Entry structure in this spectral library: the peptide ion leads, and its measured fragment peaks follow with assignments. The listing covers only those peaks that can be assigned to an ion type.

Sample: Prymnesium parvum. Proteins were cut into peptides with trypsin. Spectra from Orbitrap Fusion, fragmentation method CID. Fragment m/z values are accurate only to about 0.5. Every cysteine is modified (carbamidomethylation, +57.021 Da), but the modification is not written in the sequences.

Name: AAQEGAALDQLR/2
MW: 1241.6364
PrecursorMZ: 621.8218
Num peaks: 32
271.1 134 b3
288.2 182 y2
382.2 112 b4-18
400.2 309 b4
416.3 232 y3
417.2 45 y3 isotope
440.2 140 b5-17
457.2 165 b5
510.3 58 b6-18
511.3 203 b6-17
514.2 55 y4-17
528.3 482 b6
531.3 999 y4
541.8 89 y10-18^2+
550.8 431 y10^2+
581.2 44 b7-18
582.3 170 b7-17
586.3 118 y11^2+
599.3 613 b7
612.8 386 precursor-18^2+
644.4 752 y5
695.3 103 b8-17
712.4 632 b8
715.4 939 y6
786.5 292 y7
825.5 45 y8-18
826.4 61 y8-17
827.3 148 b9
843.5 881 y8
937.5 44 b10-18
972.6 464 y9
1068.5 282 b11
Reliability: 0.99

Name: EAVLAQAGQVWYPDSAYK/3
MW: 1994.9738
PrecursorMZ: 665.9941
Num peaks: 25
293.1 208 y2-17
340.7 130 y6^2+
466.3 219 b5-18
484.8 105 b10^2+
515.3 261 y8^2+
565.0 82 y9^2+
568.3 88 b11-18^2+
577.3 131 b11^2+
583.3 88 y5
612.4 183 b6
657.3 306 y11^2+
680.4 999 y6
681.3 580 y6 isotope
683.3 98 b7
756.8 94 y13^2+
843.4 683 y7
844.5 373 y7 isotope
868.5 302 b9
869.5 186 b9 isotope
967.5 369 b10
968.5 275 b10 isotope
1029.4 399 y8
1136.5 78 b11-17
1153.6 163 b11
1154.6 102 b11 isotope
Reliability: 0.99

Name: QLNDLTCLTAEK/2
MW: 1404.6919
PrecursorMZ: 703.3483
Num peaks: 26
242.2 49 b2
276.2 60 y2
339.2 43 b3-17
347.2 130 y3
448.2 127 y4
454.2 222 b4-17
455.2 52 b4-17 isotope
543.3 37 y5-18
561.3 98 y5
567.4 108 b5-17
584.3 51 b5
668.4 133 b6-17
685.3 93 b6
694.4 999 precursor-18^2+
721.4 193 y6
722.5 53 y6 isotope
822.4 410 y7
823.4 142 y7 isotope
845.5 81 b7
846.6 35 b7 isotope
935.4 88 y8
941.5 37 b8-17
1050.6 81 y9
1051.5 34 y9 isotope
1164.5 62 y10
1231.6 34 a11
Reliability: 0.99

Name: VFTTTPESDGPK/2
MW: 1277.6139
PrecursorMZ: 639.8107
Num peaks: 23
219.2 109 a2
247.2 141 b2
301.1 25 y3
348.2 82 b3
416.3 27 y4
431.2 83 b4-18
449.2 27 b4
507.8 39 y10-18^2+
516.9 144 y10^2+
522.3 27 a5
532.3 271 b5-18
550.3 238 b5
551.3 55 b5 isotope
630.8 999 precursor-18^2+
729.4 704 y7
730.4 218 y7 isotope
830.5 158 y8
831.4 46 y8 isotope
931.5 146 y9
932.4 66 y9 isotope
978.4 15 b9
1032.6 364 y10
1033.5 170 y10 isotope
Reliability: 0.99

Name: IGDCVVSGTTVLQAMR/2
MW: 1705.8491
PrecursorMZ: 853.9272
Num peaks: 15
377.1 604 y3
505.2 393 y4
545.1 341 b5
618.3 999 y5
644.3 750 b6
713.3 536 b7-18
818.5 655 y7
844.8 909 precursor-18^2+
919.4 410 y8
976.4 617 y9
1063.5 934 y10
1071.4 436 b11-18
1144.7 262 y11-18
1162.7 845 y11
1184.4 292 b12-18
Reliability: 0.99

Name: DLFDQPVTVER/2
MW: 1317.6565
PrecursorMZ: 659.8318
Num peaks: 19
201.1 126 a2
229.1 79 b2
304.2 148 y2
376.1 109 b3
403.2 168 y3
486.3 60 y4-18
491.1 158 b4
504.3 192 y4
545.8 336 y9^2+
591.2 56 a5
601.3 70 b5-18
602.3 83 b5-17 or y10^2+
619.3 492 b5
650.9 336 precursor-18^2+
700.4 999 y6
815.4 128 b7
828.4 178 y7
943.5 263 y8
1090.5 98 y9
Reliability: 0.99